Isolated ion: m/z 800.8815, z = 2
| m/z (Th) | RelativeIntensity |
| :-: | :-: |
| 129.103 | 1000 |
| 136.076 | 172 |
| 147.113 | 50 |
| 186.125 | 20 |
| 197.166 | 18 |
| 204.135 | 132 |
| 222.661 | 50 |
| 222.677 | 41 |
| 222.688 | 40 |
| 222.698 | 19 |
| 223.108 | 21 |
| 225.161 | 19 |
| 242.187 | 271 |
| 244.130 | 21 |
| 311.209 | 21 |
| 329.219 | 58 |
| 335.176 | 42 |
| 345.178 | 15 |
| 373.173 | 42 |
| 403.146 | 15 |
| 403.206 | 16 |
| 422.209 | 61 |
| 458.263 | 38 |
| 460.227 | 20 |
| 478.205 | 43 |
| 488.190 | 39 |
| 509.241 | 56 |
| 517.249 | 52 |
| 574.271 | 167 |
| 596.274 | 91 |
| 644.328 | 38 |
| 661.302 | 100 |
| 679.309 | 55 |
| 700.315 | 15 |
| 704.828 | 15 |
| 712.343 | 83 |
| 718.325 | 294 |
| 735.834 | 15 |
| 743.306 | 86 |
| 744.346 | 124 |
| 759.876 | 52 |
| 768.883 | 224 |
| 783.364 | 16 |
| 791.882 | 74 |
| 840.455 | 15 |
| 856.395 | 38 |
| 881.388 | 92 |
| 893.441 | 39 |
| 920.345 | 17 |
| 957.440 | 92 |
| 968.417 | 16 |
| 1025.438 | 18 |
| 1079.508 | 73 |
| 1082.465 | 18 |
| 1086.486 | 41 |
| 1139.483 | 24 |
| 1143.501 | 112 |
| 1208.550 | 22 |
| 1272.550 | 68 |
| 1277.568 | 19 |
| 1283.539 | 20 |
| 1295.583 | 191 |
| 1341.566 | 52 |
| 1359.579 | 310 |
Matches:
1. LKSEGETIM(+15.99)SSSMGK - very high
Modifications: oxidation on M9; Formula: C64H113N17O26S2; Monoisotopic mass: 1599.7484 Da; Error: +0.0 ppm; Source protein: Coatomer subunit delta (ARCN1, P48444); Position in protein: 242-256; Protein's organism: Homo sapiens; Precursor neutral mass: 1599.748 Da
What each peak is: 129.103 = y1-H2O, 147.113 = y1, 186.125 = y2-H2O, 204.135 = y2, 225.161 = b2-NH3, 242.187 = b2, 311.209 = b3-H2O, 329.219 = b3, 335.176 = y3, 345.178 = internal-KSE, 403.146 = internal-SEGE, 422.209 = y4, 458.263 = b4, 509.241 = y5, 596.274 = y6, 644.328 = b6, 679.309 = y7-CH4SO, 712.343 = y14-CH4SO(2+), 735.834 = y14-NH3(2+), 743.306 = y7, 744.346 = y14(2+), 768.883 = prec-CH4SO(2+), 791.882 = prec-H2O(2+), 840.455 = b8-H2O, 856.395 = y8, 893.441 = y9-CH4SO, 957.440 = y9, 1079.508 = y11-CH4SO, 1086.486 = y10, 1143.501 = y11, 1208.550 = y12-CH4SO, 1272.550 = y12, 1295.583 = y13-CH4SO, 1341.566 = y13-H2O, 1359.579 = y13

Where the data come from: Taxon: Homo sapiens. The sample: material: bladder tissue; method: LC-MS/MS, Q Exactive HF. The peptides result from digestion with trypsin. Precursors were fragmented using HCD.